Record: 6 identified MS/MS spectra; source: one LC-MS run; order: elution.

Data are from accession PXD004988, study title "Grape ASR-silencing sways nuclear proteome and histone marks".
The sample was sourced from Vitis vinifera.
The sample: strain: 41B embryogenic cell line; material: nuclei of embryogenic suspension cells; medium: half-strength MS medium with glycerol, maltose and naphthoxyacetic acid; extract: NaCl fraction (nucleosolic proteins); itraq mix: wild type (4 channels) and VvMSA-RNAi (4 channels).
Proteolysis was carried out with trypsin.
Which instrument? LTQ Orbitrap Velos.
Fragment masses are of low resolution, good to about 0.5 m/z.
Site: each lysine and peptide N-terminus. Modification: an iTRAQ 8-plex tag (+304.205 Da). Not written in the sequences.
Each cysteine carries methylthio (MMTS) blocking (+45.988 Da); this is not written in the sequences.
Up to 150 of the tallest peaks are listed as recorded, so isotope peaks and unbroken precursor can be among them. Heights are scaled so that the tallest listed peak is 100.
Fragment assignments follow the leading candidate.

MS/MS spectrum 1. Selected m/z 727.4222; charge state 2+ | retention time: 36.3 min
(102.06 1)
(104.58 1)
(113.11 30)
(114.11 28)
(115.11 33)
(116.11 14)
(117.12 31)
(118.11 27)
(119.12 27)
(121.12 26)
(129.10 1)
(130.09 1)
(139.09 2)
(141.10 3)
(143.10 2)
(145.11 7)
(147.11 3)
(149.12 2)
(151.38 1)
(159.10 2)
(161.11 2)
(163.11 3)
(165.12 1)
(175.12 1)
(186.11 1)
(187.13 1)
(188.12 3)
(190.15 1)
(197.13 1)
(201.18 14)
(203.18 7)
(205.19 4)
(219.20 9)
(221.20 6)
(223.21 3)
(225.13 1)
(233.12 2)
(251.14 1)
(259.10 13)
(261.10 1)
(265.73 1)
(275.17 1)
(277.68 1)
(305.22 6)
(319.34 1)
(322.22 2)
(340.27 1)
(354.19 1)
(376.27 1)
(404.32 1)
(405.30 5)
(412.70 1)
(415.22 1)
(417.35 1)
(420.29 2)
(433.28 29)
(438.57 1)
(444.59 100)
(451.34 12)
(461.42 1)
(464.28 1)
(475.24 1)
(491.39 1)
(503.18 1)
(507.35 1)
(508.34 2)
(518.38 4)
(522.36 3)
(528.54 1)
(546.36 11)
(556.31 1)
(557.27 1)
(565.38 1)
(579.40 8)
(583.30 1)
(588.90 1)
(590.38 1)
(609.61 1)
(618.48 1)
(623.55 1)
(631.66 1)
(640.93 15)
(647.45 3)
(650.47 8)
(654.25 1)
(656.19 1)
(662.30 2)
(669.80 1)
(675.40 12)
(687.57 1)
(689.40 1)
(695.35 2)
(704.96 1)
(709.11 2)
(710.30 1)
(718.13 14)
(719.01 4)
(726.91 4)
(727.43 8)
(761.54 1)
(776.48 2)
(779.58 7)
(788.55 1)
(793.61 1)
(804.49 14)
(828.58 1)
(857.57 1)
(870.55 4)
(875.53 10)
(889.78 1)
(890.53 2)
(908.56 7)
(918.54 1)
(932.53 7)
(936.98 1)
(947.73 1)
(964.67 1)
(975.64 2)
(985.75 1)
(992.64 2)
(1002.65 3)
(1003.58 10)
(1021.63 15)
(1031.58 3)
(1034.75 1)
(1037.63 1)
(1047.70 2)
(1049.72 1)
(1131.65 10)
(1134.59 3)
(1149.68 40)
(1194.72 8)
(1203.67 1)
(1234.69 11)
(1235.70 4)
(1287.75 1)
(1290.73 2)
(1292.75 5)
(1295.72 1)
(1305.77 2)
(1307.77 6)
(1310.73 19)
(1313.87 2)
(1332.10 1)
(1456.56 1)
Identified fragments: 451.34 = y1 +K, 522.36 = y2 +A, 579.40 = y3 +G, 650.47 = y4 +A, 779.58 = y5 +E, 908.56 = y6 +E, 1021.63 = y7 +L, 433.28 = b1 +Q, 546.36 = b2 +L, 675.40 = b3 +E, 804.49 = b4 +E, 875.53 = b5 +A, 932.53 = b6 +G, 1003.58 = b7 +A, 890.53 = y6-H2O, 405.30 = a1, 518.38 = a2, 647.45 = a3, 776.48 = a4, 975.64 = a7
Interpretation: QLEEAGAK
Est. probability: 99%
Precursor mass error: -6.8 ppm
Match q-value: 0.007
Order taken from the database: none

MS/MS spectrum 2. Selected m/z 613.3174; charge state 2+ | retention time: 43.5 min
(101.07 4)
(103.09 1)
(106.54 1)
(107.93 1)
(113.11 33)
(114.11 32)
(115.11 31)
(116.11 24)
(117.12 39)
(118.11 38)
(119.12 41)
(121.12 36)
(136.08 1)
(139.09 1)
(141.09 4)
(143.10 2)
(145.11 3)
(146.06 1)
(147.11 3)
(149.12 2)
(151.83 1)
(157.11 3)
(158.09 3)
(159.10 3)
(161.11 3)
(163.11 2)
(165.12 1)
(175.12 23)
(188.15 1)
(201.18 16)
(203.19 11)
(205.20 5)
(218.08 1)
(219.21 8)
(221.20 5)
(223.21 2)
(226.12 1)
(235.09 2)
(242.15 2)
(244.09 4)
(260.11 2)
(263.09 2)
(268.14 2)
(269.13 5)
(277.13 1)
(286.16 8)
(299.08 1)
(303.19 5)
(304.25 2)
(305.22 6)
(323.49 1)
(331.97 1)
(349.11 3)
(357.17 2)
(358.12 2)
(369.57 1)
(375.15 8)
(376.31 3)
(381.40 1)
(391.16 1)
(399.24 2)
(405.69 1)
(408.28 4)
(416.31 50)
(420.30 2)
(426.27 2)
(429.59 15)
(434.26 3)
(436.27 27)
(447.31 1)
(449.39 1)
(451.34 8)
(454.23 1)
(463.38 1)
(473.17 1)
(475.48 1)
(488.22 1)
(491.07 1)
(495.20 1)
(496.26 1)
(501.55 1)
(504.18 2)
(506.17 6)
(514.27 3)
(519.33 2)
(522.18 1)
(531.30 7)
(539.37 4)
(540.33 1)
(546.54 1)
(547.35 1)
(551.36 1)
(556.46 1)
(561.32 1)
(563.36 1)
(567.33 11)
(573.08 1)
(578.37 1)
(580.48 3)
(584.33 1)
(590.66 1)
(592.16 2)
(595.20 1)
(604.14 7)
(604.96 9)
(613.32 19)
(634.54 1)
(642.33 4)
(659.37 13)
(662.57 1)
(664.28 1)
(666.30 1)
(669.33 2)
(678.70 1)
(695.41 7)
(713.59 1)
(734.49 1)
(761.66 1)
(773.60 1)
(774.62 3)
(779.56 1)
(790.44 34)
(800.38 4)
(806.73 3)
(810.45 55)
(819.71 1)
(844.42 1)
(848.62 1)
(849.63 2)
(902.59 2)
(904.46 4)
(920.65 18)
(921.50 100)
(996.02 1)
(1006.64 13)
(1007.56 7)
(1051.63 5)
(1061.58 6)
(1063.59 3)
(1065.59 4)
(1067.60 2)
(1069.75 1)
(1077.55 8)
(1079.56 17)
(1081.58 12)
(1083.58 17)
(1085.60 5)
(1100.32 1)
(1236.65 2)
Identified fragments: 175.12 = y1 +R, 303.19 = y2 +Q, 416.31 = y3 +I, 531.30 = y4 +D, 659.37 = y5 +Q, 790.44 = y6 +M, 436.27 = b1 +M, 567.33 = b2 +M, 695.41 = b3 +Q, 810.45 = b4 +D, 1051.63 = b6 +IQ, 157.11 = y1-H2O, 158.09 = y1-NH3, 286.16 = y2-NH3, 514.27 = y4-NH3, 642.33 = y5-NH3, 408.28 = a1, 539.37 = a2
Interpretation: MMQDIQR
Est. probability: 98%
Precursor mass error: -4.8 ppm
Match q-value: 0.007
Order taken from the database: none

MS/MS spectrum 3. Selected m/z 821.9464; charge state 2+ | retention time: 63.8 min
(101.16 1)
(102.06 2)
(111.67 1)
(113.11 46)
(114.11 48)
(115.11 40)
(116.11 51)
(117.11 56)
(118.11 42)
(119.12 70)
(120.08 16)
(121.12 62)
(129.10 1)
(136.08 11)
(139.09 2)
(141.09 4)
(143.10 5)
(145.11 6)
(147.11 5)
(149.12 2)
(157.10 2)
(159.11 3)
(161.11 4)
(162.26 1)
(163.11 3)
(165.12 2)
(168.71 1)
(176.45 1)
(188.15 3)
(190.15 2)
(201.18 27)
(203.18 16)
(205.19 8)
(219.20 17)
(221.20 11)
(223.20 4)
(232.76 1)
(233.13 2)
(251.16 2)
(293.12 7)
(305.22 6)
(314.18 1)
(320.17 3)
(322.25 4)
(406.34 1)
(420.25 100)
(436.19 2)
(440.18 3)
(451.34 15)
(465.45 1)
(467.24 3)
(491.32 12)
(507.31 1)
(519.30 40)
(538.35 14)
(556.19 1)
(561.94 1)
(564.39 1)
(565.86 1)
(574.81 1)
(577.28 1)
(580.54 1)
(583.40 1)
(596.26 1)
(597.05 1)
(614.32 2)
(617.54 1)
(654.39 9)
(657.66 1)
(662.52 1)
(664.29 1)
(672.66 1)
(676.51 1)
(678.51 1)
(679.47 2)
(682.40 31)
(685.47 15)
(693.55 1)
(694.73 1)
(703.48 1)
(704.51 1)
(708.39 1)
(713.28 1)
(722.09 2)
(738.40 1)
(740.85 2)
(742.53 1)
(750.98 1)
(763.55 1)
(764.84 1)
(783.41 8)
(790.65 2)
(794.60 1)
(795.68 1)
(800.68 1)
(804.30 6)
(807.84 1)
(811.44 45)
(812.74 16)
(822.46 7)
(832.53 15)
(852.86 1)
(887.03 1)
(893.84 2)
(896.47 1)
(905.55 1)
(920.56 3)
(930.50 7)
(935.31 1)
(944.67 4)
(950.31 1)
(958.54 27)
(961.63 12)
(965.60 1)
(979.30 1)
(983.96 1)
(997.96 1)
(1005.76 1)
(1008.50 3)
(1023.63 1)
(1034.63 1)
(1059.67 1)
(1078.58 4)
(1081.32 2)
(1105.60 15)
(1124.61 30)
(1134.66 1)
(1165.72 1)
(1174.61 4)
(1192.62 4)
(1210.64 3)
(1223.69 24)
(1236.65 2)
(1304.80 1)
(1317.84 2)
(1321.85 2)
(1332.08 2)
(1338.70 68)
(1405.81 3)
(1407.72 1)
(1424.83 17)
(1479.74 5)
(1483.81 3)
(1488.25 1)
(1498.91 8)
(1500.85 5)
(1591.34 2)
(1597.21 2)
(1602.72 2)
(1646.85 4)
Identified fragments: 451.34 = y1 +K, 538.35 = y2 +S, 685.47 = y3 +F, 832.53 = y4 +F, 961.63 = y5 +E, 1124.61 = y6 +Y, 1223.69 = y7 +V, 420.25 = b1 +D, 519.30 = b2 +V, 682.40 = b3 +Y, 811.44 = b4 +E, 958.54 = b5 +F, 1105.60 = b6 +F, 1192.62 = b7 +S, 944.67 = y5-NH3, 1174.61 = b7-H2O, 491.32 = a2, 654.39 = a3, 783.41 = a4, 930.50 = a5, 812.74 = precursor-H2O 2+, 136.08 = imm. Y
Interpretation: DVYEFFSK
Est. probability: 99%
Precursor mass error: -4.9 ppm
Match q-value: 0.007
Order taken from the database: none

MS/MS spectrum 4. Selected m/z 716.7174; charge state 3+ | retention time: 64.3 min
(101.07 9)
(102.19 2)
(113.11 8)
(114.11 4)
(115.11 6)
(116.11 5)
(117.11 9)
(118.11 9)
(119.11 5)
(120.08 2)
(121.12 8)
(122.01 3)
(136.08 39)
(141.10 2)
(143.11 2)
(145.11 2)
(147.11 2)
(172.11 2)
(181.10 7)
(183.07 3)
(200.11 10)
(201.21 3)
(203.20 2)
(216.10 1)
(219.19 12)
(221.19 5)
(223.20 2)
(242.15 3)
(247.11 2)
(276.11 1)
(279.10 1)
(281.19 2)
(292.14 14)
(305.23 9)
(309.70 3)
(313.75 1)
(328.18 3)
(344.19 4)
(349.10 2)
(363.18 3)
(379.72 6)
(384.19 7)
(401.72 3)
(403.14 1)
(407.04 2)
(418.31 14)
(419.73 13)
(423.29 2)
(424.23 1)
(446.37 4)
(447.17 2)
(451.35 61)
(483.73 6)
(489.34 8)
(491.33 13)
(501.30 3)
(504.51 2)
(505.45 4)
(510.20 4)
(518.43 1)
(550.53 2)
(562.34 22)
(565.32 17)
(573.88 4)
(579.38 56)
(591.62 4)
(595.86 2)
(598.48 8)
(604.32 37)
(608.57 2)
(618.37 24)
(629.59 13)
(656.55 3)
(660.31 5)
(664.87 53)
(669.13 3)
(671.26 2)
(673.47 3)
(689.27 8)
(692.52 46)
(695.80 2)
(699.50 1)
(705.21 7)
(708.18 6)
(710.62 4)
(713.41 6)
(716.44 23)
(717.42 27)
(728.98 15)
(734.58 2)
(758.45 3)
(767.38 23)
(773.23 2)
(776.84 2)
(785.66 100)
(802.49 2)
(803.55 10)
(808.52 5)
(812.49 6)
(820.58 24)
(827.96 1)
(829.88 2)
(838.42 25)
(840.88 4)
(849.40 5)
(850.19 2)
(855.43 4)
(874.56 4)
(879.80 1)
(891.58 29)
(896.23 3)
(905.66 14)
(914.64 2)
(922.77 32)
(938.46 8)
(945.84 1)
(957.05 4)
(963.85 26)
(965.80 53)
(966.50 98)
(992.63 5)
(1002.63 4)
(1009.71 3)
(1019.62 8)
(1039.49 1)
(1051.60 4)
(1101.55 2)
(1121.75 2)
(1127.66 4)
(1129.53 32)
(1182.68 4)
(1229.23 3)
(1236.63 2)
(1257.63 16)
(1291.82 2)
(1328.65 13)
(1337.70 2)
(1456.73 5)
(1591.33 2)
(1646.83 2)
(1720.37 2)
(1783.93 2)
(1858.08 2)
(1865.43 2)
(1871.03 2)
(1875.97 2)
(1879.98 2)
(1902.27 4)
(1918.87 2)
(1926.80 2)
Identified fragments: 451.35 = y1 +K, 579.38 = y2 +Q, 692.52 = y3 +L, 820.58 = y4 +Q, 891.58 = y5 +A, 446.37 = y5 2+, 1019.62 = y6 +Q, 1182.68 = y7 +Y, 418.31 = b1 +L, 489.34 = b2 +A, 618.37 = b3 +E, 767.38 = b4 +C, 838.42 = b5 +A, 419.73 = b5 2+, 966.50 = b6 +Q, 483.73 = b6 2+, 1129.53 = b7 +Y, 565.32 = b7 2+, 1257.63 = b8 +Q, 629.59 = b8 2+, 1328.65 = b9 +A, 664.87 = b9 2+, 1456.73 = b10 +Q, 728.98 = b10 2+, 785.66 = b11 2+ +L, 849.40 = b12 2+ +Q, 562.34 = y2-NH3, 802.49 = y4-H2O, 803.55 = y4-NH3, 874.56 = y5-NH3, 1002.63 = y6-NH3, 938.46 = a6, 136.08 = imm. Y
Interpretation: LAECAQYQAQLQK
Est. probability: 99%
Precursor mass error: -1.2 ppm
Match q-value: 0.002
Order taken from the database: none

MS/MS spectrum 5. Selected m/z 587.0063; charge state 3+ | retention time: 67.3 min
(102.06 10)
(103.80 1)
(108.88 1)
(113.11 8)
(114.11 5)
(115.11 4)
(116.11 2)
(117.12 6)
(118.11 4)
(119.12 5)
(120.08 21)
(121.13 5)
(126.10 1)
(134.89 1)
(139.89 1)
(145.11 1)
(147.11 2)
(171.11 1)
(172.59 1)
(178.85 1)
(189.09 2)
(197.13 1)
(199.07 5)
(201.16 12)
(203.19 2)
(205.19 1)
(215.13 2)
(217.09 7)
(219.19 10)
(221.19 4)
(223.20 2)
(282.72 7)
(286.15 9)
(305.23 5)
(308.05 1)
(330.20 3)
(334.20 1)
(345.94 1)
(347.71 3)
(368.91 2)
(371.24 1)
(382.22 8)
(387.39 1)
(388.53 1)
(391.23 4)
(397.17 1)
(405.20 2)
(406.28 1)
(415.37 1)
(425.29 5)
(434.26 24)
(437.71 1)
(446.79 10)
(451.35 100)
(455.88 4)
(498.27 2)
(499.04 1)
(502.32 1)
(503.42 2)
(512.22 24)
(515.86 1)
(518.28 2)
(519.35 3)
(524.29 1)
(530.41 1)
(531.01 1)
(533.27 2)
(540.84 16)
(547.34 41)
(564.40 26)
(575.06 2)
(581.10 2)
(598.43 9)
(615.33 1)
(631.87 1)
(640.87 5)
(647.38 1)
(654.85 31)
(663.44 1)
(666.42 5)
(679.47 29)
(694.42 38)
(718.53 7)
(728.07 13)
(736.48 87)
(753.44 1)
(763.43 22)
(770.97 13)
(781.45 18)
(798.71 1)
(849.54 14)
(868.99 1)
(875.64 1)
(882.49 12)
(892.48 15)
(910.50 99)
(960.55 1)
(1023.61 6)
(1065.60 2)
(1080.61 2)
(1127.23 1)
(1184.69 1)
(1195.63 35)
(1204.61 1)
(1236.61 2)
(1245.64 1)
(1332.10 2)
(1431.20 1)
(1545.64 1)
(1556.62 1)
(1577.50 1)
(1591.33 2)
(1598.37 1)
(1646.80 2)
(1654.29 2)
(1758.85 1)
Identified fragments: 451.35 = y1 +K, 564.40 = y2 +I, 282.72 = y2 2+, 679.47 = y3 +D, 736.48 = y4 +G, 849.54 = y5 +I, 425.29 = y5 2+, 1065.60 = y7 +SE, 533.27 = y7 2+, 434.26 = b1 +E, 547.34 = b2 +L, 694.42 = b3 +F, 347.71 = b3 2+, 781.45 = b4 +S, 391.23 = b4 2+, 910.50 = b5 +E, 455.88 = b5 2+, 1023.61 = b6 +I, 512.22 = b6 2+, 1080.61 = b7 +G, 540.84 = b7 2+, 1195.63 = b8 +D, 598.43 = b8 2+, 654.85 = b9 2+ +I, 718.53 = y4-H2O, 763.43 = b4-H2O, 892.48 = b5-H2O, 446.79 = b5-H2O 2+, 503.42 = b6-H2O 2+, 519.35 = a2, 666.42 = a3, 882.49 = a5
Interpretation: ELFSEIGDIK
Est. probability: 99%
Precursor mass error: -3.1 ppm
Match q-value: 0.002
Order taken from the database: none

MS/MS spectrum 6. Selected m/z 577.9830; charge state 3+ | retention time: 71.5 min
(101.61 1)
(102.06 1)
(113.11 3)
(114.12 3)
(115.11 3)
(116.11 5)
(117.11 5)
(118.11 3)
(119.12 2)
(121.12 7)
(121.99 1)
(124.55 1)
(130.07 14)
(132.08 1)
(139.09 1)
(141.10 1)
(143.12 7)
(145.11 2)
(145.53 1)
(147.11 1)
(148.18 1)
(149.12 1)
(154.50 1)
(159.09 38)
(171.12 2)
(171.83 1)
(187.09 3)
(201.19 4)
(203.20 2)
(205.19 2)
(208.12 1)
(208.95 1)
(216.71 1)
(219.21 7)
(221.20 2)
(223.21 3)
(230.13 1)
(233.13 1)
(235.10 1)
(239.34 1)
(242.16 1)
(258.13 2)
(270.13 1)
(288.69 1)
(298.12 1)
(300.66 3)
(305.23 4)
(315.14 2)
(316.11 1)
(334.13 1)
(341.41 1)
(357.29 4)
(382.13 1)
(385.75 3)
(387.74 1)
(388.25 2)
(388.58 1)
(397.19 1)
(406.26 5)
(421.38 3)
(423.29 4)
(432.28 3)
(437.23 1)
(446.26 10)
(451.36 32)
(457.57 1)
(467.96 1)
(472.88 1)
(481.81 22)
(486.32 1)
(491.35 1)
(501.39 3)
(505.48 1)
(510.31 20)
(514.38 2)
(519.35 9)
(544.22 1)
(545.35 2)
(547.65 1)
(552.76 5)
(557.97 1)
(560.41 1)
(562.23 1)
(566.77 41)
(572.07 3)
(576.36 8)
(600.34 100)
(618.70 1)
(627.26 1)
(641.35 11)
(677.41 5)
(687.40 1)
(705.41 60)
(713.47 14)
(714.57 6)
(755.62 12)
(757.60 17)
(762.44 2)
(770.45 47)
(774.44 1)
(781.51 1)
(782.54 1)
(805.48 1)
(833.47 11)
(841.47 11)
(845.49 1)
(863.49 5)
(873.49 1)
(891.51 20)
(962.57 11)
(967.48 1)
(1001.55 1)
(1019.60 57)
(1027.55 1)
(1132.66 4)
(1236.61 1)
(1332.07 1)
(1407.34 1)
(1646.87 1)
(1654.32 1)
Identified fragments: 451.36 = y1 +K, 600.34 = y2 +C, 300.66 = y2 2+, 713.47 = y3 +L, 357.29 = y3 2+, 770.45 = y4 +G, 385.75 = y4 2+, 841.47 = y5 +A, 421.38 = y5 2+, 406.26 = b1 +T, 519.35 = b2 +L, 705.41 = b4 +GE, 891.51 = b5 +W, 446.26 = b5 2+, 962.57 = b6 +A, 481.81 = b6 2+, 1019.60 = b7 +G, 510.31 = b7 2+, 1132.66 = b8 +L, 566.77 = b8 2+, 641.35 = b9 2+ +C, 677.41 = a4, 572.07 = precursor-H2O 3+, 159.09 = imm. W, 714.57 = y3 M+1
Interpretation: TLGEWAGLCK
Est. probability: 99%
Precursor mass error: -2.2 ppm
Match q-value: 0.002
Order taken from the database: G3-E4